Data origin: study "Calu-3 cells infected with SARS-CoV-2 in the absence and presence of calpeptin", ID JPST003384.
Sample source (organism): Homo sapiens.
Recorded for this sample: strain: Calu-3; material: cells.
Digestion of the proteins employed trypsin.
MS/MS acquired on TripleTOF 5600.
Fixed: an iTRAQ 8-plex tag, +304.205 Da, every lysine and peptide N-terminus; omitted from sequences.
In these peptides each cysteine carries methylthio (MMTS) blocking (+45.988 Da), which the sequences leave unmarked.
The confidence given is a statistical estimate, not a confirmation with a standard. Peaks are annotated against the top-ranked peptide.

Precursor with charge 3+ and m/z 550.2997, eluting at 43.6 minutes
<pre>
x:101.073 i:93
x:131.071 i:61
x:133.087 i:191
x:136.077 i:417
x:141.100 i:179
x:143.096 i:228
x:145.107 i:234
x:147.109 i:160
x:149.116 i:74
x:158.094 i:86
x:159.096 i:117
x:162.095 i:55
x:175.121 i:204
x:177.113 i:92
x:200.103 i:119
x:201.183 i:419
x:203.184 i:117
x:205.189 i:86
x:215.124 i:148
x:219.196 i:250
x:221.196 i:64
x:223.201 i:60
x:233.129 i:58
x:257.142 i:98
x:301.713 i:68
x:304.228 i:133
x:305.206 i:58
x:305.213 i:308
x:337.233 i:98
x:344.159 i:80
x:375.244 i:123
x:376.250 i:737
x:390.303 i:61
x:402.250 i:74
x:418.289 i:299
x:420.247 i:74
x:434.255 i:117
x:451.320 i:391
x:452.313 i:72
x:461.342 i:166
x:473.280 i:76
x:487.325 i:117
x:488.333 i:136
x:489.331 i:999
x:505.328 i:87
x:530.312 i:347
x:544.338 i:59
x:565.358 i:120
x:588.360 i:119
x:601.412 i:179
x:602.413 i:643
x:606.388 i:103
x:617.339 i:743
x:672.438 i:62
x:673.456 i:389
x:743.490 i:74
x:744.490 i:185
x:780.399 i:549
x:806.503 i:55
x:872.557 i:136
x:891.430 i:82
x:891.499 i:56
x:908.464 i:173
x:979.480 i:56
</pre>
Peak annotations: tag ion (305.213), a(1) (390.303), b(1) (418.289), y(1) (451.320), b(2)-H2O (487.325), b(2) (505.328), y(2) (565.358), b(3)-H2O (588.360), b(3) (606.388), b(5) (806.503)
Call: ISTLSCENK (confidence 90%)
Mods: only the fixed ones; Mass error: -0.8 ppm; Backbone bonds with an ion: 6 of 8; Neutral mass: 1647.877 Da